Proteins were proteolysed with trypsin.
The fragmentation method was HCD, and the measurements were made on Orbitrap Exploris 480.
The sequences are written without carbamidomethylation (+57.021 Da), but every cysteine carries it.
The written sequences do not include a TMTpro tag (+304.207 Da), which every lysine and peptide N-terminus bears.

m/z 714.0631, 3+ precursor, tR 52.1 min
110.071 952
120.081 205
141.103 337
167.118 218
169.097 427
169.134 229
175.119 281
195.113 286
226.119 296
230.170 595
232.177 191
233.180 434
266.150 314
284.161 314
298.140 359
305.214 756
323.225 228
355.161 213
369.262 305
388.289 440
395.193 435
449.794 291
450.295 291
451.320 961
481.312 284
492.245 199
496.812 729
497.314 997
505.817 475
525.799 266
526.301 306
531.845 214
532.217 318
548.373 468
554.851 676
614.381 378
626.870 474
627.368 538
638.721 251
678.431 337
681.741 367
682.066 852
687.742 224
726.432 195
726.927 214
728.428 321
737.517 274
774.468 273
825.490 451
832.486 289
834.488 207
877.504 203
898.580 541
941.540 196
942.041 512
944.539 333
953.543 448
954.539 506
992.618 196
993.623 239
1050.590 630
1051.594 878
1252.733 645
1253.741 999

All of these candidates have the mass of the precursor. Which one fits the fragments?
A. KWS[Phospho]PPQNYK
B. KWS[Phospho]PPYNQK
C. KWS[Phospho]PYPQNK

Choice A, KWS[Phospho]PPQNYK. Matched ions (b and y): 8 for A, 6 for B and 6 for C.

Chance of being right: 99%
Fragment annotation: 451.320 [y1], 305.214 [intact tag], 496.812 [b3-98(2+)], 1050.590 [y6], 954.539 [y5+i], 953.543 [y5], 614.381 [y2], 728.428 [y3], 526.301 [y6(2+)+i], 369.262 [b1(2+)], 737.517 [b1], 525.799 [y6(2+)], 993.623 [b3-98+i], 992.618 [b3-98]